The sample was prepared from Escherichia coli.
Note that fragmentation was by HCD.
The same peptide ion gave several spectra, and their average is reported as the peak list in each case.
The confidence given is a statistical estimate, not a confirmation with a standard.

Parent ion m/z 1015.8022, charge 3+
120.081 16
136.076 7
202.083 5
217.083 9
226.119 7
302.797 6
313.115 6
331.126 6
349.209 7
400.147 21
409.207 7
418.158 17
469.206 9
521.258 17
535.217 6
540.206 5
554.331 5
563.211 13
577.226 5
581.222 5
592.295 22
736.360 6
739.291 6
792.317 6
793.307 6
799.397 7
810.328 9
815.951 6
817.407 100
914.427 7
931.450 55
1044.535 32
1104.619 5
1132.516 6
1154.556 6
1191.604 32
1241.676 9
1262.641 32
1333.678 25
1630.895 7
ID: DTNSYSAASDDISSANLAAFLNPQAGDTTK (prob. 99%)
Modifications: none
Matched intensity: 87%
Order not fixed by the main ion series: D1-T2, S6-A7, S9-L17, P23-Q24, G26-D27, T28-K30
Peaks accounted for: 349.209 (y3 +TTK), 521.258 (y5 +GD), 592.295 (y6 +A), 817.407 (y8 +PQ), 409.207 (y8^2+), 931.450 (y9 +N), 1044.535 (y10 +L), 1191.604 (y11 +F), 1262.641 (y12 +A), 1333.678 (y13 +A), 217.083 (b2 +DT), 331.126 (b3 +N), 418.158 (b4 +S), 581.222 (b5 +Y), 739.291 (b7 +SA), 810.328 (b8 +A), 799.397 (y8-H2O), 914.427 (y9-NH3), 313.115 (b3-H2O), 400.147 (b4-H2O), 563.211 (b5-H2O), 792.317 (b8-H2O), 793.307 (b8-NH3), 202.083 (int. NS), 226.119 (int. PQ), 469.206 (int. PQAGD), 120.081 (imm(F)), 136.076 (imm(Y))